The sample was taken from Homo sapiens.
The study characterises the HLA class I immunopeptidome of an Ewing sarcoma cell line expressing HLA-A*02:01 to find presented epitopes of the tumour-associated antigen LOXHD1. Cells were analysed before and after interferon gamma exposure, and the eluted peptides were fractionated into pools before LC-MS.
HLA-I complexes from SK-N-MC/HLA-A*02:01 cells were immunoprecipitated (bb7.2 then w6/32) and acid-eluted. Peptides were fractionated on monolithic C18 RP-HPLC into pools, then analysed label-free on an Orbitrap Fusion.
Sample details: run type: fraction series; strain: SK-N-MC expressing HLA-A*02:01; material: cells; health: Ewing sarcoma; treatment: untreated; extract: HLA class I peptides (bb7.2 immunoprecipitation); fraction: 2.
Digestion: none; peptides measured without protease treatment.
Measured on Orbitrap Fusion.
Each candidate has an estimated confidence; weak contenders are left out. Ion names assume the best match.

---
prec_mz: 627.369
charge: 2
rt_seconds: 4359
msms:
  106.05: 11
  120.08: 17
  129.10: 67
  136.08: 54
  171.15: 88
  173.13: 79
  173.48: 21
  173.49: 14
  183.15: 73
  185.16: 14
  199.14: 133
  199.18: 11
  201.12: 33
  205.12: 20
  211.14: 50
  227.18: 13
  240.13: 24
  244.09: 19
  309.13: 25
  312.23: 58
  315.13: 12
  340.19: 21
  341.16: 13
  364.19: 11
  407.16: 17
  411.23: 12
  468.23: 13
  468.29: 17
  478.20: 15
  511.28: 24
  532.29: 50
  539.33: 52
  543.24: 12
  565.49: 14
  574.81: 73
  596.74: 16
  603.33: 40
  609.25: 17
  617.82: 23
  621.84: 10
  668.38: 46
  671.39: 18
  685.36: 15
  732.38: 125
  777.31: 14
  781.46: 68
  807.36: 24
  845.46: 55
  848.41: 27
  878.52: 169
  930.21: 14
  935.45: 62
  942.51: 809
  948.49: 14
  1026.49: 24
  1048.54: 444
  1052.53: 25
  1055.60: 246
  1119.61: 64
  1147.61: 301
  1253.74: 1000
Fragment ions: y4 (532.29) | y5 +A (603.33) | y6 +E (732.38) | y7 +I (845.46) | y8 +P (942.51) | y9 +L (1055.60) | b2 +VV (199.14) | b3 +L (312.23) | y4-CH4SO (468.29) | y5-CH4SO (539.33) | y6-CH4SO (668.38) | y7-CH4SO (781.46) | y8-CH4SO (878.52) | a2 (171.15) | precursor (1253.74) | int(PIE) (340.19) | int(PIEA) (411.23)
Best match: VVLPIEAPIRM[Oxidation]
Assignment confidence: almost certain
Mods: oxidation on M11
Chemical formula: C57H100N14O15S
Calculated monoisotopic mass: 1252.7213 Da
Intensity explained: 62%
Protein match: Cytochrome c oxidase subunit 2 (MT-CO2, P00403)
Residues: 142-152
Species: Homo sapiens
Residues the ladder does not order: P8-M11
Another precursor seems to contribute: SLYDQAEKLVS (2+, m/z 626.83): y1 (106.05) | b2 (201.12) | y2 (205.12) | b3 (364.19) | b7 (807.36) | b8 (935.45) | b9 (1048.54) | y9 (1052.53) | b10 (1147.61)